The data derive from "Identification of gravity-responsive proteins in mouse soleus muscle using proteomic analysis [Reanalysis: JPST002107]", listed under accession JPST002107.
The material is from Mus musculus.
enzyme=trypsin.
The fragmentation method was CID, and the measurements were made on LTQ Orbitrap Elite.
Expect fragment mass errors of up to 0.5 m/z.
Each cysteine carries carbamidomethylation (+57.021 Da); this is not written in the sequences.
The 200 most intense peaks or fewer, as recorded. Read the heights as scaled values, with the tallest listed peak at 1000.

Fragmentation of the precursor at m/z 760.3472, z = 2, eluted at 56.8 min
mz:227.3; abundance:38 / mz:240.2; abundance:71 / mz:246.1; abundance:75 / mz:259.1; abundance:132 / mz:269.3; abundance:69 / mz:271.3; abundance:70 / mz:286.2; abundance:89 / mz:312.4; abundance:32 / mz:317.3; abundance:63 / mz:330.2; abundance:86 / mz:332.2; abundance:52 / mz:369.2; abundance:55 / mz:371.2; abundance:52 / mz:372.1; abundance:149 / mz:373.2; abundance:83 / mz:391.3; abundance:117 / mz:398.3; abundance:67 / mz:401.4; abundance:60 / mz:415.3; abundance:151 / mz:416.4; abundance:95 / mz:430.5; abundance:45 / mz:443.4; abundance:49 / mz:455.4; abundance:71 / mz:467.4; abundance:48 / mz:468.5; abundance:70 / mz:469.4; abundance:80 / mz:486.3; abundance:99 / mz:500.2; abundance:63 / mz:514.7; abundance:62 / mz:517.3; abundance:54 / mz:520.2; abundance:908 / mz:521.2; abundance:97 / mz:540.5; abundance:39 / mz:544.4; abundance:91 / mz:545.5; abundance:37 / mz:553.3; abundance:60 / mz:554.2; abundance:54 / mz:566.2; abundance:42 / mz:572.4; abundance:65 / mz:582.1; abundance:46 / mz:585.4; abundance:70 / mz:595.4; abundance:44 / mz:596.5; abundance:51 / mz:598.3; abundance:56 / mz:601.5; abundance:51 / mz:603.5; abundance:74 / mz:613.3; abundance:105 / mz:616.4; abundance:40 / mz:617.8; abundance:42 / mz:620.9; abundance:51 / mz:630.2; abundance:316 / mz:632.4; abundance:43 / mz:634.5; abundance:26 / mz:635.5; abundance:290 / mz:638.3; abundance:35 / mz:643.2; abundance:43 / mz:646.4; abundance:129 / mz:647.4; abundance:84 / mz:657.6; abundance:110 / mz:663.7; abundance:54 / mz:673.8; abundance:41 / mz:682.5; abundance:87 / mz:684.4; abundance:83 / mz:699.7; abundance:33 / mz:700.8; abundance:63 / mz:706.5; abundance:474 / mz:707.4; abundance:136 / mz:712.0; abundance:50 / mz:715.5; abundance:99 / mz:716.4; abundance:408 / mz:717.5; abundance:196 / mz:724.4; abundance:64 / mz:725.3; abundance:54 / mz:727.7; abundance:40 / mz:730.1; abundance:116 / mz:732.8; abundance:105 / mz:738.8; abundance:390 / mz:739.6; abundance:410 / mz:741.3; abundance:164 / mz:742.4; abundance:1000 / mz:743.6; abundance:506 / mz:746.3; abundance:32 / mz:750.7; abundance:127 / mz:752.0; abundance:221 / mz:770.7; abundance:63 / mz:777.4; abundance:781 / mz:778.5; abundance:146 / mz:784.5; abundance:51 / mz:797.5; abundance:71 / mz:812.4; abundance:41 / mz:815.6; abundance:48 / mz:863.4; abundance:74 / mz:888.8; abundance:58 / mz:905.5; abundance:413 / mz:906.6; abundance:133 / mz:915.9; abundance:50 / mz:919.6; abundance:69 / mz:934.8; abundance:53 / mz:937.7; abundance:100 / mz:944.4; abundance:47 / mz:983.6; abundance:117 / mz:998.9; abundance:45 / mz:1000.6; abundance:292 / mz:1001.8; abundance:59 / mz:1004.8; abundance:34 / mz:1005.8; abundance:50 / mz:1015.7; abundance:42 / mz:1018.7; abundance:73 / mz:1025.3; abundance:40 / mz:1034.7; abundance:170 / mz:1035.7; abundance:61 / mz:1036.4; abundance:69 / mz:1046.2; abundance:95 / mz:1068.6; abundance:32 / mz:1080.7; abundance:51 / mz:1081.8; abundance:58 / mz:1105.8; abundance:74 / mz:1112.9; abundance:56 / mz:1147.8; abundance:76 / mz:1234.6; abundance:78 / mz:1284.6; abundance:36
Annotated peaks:
- y3, 391.3
- y4, 520.2
- y5, 635.5
- y6, 706.5
- y7, 777.4
- y8, 905.5
- y9, 1034.7
- y11, 1234.6
- y12++, 682.5
- b2, 286.2
- b3, 415.3
- b4, 486.3
- b9, 1000.6
- y10-H2O++, 544.4
- b7-NH3, 797.5
- b9-NH3, 983.6
- a6, 715.5
- y4 isotope, 521.2
- y6 isotope, 707.4
- y7 isotope, 778.5
- y8 isotope, 906.6
- b9 isotope, 1001.8
- y9 isotope, 1035.7
Possible identities:
- [+43.0058]-LEEAEKAADESER - 80%